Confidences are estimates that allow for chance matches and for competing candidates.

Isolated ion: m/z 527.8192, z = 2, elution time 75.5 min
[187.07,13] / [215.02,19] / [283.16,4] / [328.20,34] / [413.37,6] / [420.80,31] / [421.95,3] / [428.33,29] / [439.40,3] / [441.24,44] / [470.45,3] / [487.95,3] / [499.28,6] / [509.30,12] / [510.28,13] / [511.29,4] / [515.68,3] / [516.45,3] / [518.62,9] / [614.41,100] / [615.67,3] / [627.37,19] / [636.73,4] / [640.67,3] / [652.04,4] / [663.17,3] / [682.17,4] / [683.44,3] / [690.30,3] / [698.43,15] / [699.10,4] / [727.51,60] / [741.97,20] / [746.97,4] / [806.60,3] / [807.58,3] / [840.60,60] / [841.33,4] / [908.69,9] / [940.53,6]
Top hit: DVLLWPALK - very high, 99%
Calculated mass: 1053.6223 Da
Explained intensity: 76%
Taxon: Butyrivibrio fibrisolvens
Observed mass: 1053.624 Da
Order not fixed by the main ion series: P6-L8
Assigned peaks:
[187.07,13] (a2+) / [215.02,19] (b2+ or y4++) / [283.16,4] (?) / [328.20,34] (b3+) / [413.37,6] (a4+) / [420.80,31] (y7++) / [421.95,3] (?) / [428.33,29] (y4+) / [439.40,3] (?) / [441.24,44] (b4+) / [470.45,3] (y8++) / [487.95,3] (?) / [499.28,6] (?) / [509.30,12] (?) / [510.28,13] (?) / [511.29,4] (?) / [515.68,3] (?) / [516.45,3] (?) / [518.62,9] (parent-H2O++) / [614.41,100] (y5+) / [615.67,3] (?) / [627.37,19] (b5+) / [636.73,4] (?) / [640.67,3] (?) / [652.04,4] (?) / [663.17,3] (?) / [682.17,4] (?) / [683.44,3] (?) / [690.30,3] (?) / [698.43,15] (?) / [699.10,4] (?) / [727.51,60] (y6+) / [741.97,20] (?) / [746.97,4] (?) / [806.60,3] (?) / [807.58,3] (?) / [840.60,60] (y7+) / [841.33,4] (?) / [908.69,9] (b8+) / [940.53,6] (?)

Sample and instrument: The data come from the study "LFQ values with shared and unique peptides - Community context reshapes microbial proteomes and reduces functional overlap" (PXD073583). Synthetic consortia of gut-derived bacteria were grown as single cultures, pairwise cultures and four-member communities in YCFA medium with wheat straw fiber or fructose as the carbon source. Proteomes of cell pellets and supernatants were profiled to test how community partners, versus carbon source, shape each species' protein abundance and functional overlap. Conditions of this sample: medium: YCFA medium. Enzyme used for proteolysis: trypsin. Fragmentation: CID. Fragments were measured at unit resolution, so match them within 0.5 m/z.